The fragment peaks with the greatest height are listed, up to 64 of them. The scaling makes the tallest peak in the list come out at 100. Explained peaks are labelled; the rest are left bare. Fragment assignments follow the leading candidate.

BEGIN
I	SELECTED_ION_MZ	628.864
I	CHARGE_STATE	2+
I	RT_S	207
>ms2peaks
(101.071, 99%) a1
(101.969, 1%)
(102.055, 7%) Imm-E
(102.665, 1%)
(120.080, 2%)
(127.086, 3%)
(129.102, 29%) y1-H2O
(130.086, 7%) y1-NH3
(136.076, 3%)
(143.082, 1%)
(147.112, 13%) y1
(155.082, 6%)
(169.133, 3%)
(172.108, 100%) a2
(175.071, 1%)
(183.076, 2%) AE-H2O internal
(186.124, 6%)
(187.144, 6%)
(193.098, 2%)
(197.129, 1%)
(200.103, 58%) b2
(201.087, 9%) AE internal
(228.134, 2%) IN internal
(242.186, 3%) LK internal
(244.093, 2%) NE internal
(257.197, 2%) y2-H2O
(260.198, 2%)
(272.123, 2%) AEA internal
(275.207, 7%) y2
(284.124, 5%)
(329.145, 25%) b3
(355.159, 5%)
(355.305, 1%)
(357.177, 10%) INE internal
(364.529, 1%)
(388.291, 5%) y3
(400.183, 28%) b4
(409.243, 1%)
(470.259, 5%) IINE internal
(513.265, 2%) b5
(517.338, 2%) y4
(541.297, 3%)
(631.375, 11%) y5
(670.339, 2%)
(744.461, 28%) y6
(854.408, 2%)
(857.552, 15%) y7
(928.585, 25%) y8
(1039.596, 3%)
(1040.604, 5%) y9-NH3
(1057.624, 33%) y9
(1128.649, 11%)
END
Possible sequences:
  (+57.02)-AAEAIINELKK: 0.65
Precursor neutral mass: 1255.713 Da

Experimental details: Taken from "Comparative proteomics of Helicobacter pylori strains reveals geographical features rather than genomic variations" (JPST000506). The sample: organism: Helicobacter pylori. Digestion of the proteins employed trypsin.